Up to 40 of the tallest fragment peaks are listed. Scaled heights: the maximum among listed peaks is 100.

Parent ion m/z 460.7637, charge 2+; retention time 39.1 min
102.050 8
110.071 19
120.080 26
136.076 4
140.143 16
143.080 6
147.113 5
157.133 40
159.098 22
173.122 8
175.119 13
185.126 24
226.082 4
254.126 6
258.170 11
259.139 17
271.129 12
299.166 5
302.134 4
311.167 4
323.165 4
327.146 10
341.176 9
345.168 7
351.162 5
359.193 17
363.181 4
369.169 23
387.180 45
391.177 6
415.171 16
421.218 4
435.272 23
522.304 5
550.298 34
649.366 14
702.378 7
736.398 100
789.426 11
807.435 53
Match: LASVDFLR 0.99
Share of listed intensity explained: 53%; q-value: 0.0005
Assigned peaks:
Imm-F	120.080
a2	157.133
y1	175.119
b2	185.126
internal SVD	302.134
y3	435.272
y4	550.298
y5	649.366
y6	736.398
y7-H2O	789.426
y7	807.435

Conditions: Proteins were subjected to digestion with trypsin.